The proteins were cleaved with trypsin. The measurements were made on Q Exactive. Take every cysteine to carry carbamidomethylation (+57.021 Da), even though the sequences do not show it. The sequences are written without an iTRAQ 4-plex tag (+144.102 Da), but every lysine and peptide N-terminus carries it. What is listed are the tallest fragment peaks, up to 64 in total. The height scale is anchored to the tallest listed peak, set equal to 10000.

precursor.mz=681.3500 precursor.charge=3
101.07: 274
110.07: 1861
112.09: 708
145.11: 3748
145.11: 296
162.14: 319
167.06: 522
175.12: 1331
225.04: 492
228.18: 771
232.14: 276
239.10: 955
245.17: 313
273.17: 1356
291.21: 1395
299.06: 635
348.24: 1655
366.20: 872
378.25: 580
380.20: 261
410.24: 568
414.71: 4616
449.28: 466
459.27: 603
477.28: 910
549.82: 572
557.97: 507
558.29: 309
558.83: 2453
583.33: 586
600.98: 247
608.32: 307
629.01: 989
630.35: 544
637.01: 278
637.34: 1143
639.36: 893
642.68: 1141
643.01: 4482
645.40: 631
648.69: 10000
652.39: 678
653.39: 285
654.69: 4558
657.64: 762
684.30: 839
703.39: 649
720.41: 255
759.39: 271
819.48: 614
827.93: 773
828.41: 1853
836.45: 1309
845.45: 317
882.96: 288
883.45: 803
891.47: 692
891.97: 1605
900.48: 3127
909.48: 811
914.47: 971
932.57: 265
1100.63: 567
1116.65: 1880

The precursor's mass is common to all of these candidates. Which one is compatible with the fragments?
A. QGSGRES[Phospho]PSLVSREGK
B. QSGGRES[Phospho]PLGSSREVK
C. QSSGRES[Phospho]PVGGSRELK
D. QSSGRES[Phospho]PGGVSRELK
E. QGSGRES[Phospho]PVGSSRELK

The answer is A. Count the b and y ions that match: 13 for A, 8 for B, 2 for C, 3 for D and 7 for E.

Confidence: secure
Fragment assignments:
imm(Q) 101.07
imm(R-NH3) 112.09
whole tag 145.11
a1 245.17
b1 273.17
y1 291.21
y2 348.24
b6++ 380.20
y6++ 410.24
b7-H3PO4++ 414.71
y3-H2O 459.27
y3 477.28
y9-H2O++ 549.82
y9++ 558.83
b5 630.35
precursor-H3PO4+++ 648.69
y5-NH3 703.39
y5 720.41
b6 759.39
y6 819.48
b7-H3PO4 828.41
y15-H3PO4++ 836.45
y7 932.57
y9 1116.65